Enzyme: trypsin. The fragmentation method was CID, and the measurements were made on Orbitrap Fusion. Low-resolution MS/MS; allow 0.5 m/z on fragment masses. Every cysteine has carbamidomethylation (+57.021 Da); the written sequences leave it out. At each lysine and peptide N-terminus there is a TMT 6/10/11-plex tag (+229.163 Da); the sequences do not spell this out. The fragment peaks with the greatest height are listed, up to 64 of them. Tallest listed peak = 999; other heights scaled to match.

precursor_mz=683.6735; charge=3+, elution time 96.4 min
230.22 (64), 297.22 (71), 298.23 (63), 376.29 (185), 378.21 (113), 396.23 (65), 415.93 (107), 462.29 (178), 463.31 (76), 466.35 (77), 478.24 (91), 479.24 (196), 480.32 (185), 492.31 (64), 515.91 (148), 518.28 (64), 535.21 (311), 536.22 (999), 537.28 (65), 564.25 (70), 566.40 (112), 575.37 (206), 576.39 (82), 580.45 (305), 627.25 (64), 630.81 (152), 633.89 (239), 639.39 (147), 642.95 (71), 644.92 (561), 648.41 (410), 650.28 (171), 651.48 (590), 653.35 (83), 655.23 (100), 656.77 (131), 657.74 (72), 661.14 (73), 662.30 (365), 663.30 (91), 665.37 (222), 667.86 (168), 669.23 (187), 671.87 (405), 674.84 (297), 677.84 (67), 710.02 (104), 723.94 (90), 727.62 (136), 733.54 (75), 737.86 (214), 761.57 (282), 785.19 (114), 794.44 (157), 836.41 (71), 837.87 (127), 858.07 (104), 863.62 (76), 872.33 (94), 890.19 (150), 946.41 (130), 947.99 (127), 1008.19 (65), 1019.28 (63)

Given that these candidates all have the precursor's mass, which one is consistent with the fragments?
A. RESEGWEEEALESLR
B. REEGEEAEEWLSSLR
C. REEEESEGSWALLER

Option B: REEGEEAEEWLSSLR.

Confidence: firm
What each peak is:
- 462.29: y4
- 575.37: y5
- 761.57: y6
- 674.84: y11++
- 415.93: b5++
- 515.91: b7++
- 580.45: b8++
- 644.92: b9++
- 737.86: b10++
- 794.44: b11++
- 837.87: b12++
- 627.25: b3-NH3
- 677.84: p-H2O+++
- 463.31: y4 M+1
- 576.39: y5 M+1